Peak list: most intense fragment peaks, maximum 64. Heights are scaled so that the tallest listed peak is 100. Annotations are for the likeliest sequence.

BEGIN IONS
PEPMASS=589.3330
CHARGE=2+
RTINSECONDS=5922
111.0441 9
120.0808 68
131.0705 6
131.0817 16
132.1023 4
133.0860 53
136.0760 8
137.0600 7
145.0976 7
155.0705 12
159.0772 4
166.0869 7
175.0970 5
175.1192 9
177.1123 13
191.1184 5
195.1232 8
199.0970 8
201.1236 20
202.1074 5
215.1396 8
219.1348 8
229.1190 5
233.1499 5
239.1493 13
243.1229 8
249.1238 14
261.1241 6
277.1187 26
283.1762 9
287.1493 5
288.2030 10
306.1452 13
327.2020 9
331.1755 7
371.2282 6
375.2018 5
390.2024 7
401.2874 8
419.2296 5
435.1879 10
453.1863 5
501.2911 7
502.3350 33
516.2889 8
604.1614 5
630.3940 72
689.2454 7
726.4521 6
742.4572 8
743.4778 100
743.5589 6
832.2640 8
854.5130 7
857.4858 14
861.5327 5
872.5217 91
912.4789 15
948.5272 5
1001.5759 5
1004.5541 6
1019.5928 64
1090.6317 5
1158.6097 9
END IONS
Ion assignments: y1 (175.12), y2 (288.20), y3 (401.29), y4 (502.34), y5 (630.39), y6 (743.48), y7 (872.52), y8 (1019.59), y9 (1090.63), b2 (159.08), b3 (306.15), b4 (435.19), y6-NH3 (726.45), y7-H2O (854.51), y8-H2O (1001.58), y8-H2O(2+) (501.29), a2 (131.08), int. TI (215.14), int. FE-CO (249.12), int. FE (277.12), int. FEL (390.20), imm(F) (120.08)
Match: SAFELQTILR
Certainty: 99%
Alternative assignments: none found
Mods: none
Elemental formula: C53H88N14O16
Explained intensity: 61%
Backbone bonds with an ion: 9 of 9
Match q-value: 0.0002
Protein match: Calpain-2 catalytic subunit (CAPN2, P17655)
Residues: 549-558
Protein's organism: Homo sapiens
Neutral mass: 1176.651 Da

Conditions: Sample source (organism): Homo sapiens. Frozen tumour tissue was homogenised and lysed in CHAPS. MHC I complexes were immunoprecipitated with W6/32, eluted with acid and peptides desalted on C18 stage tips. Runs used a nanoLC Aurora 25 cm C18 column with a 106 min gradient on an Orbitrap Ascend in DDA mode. Experimental condition: material: primary tumor tissue (colon); clinical group: colorectal adenocarcinoma; extract: HLA class I peptides (W6/32 immunoprecipitation). A protease was not used on the sample before the peptides were measured. Which instrument? Orbitrap Ascend.